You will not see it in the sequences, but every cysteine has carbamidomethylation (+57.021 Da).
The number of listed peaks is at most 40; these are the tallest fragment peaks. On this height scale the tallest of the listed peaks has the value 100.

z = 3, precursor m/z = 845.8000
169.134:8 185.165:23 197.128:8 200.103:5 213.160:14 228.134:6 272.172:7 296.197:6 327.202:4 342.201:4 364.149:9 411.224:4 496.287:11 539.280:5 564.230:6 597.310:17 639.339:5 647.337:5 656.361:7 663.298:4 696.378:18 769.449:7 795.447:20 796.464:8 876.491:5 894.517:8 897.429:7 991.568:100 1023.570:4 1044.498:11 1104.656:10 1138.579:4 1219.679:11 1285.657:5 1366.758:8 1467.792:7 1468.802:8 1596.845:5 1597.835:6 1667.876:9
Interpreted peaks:
mz,ion
272.172,y(2)
597.310,y(5)
696.378,y(6)
795.447,y(7)
894.517,y(8)
991.568,y(9)
496.287,y(9)^2
1104.656,y(10)
1219.679,y(11)
1366.758,y(12)
1467.792,y(13)
1596.845,y(14)
1667.876,y(15)
213.160,b(2)
342.201,b(3)
656.361,b(6)
769.449,b(7)
411.224,b(4)-18
639.339,b(6)-17
185.165,a(2)
169.134,internal PV-28
197.128,internal PV
228.134,internal LN
296.197,internal PVV
327.202,internal NLV
364.149,internal TFD
1468.802,y(13) iso1
1597.835,y(14) iso1
Sequences that fit: {"LVESLNLVAETFDIPVVVSTHPR": "99%"}
Modified residues: none
Chemical formula: C115H187N29O35
Theoretical neutral mass: 2534.3744 Da
Explained intensity: 84%
Cleavages seen: 16 of 22
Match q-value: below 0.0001
Protein: Capsular polysaccharide synthesis enzyme Cap5G (capG, Q6MME0)
Taxon: Bdellovibrio bacteriovorus
Stretches of unproven order: L1-V2, S4-N6, S19-H21, P22-R23

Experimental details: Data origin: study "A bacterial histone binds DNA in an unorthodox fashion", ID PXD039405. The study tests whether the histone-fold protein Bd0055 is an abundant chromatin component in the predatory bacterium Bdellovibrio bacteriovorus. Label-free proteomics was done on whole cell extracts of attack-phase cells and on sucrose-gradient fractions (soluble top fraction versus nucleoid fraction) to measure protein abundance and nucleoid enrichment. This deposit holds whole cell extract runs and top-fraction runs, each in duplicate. The sample: organism: Bdellovibrio bacteriovorus; material: cells; extract: whole cell extract; method: Q Exactive, HCD, 120 min gradient. The protease here was trypsin. Fragmentation: HCD.